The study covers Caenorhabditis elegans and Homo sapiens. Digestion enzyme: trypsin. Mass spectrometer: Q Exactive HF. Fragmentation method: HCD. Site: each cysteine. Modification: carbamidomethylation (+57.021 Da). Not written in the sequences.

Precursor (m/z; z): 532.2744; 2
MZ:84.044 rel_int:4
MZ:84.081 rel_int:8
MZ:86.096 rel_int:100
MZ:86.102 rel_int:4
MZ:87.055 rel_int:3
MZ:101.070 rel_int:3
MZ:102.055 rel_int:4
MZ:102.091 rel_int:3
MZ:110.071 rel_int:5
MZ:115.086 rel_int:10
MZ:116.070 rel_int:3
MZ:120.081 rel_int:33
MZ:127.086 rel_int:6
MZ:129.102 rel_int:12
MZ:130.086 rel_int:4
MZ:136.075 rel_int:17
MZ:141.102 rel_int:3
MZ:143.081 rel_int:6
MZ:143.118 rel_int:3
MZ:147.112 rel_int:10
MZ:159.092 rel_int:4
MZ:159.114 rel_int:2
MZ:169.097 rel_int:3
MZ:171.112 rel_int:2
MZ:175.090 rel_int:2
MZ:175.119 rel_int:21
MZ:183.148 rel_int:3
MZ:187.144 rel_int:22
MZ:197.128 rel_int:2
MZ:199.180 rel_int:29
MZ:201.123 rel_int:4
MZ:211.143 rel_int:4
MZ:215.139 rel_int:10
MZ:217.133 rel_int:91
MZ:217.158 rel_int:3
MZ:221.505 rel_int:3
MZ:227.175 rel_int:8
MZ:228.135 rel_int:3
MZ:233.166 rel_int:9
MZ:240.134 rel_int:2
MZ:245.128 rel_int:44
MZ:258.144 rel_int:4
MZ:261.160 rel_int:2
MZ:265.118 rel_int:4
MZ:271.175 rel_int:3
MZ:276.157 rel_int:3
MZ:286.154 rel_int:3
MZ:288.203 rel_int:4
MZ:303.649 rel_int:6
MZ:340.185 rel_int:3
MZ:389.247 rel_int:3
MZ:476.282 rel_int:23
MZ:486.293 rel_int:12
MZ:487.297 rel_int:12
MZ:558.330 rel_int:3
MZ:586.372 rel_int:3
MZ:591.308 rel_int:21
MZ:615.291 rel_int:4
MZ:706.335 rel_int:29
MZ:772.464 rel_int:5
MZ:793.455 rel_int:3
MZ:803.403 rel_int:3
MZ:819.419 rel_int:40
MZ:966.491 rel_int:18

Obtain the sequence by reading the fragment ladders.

The precursor is at m/z 532.2744, its charge is 2+, and its neutral mass is 1062.534 Da.

From the C-terminus, the y series, with water plus one proton (19.018) as its origin:
y1 175.119: +156.101 = R
y2 288.203: +113.084 = L/I
y3 389.247: +101.044 = T
y4 476.282: +87.035 = S
y5 591.308: +115.026 = D
y6 706.335: +115.027 = D
y7 819.419: +113.084 = L/I
y8 966.491: +147.072 = F
The whole peptide (MH+) lies 97.05 above the last y ion, matching P

The match is the peptide PFLDDSTLR. Its calculated mass is 1062.535 Da. The steps do not tell L from I, so the letters chosen there are not shown by the ladders.

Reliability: very high
Peak assignments:
y1	175.119
y2	288.203
y3	389.247
y4	476.282
y5	591.308
y6	706.335
y7	819.419
y8	966.491
b2	245.128
y2-NH3	271.175
a2	217.133
internal TL-CO	187.144
internal TL-H2O	197.128
internal TL	215.139
internal FL-CO	233.166
internal FL	261.160
immonium L/I	86.096
immonium F	120.081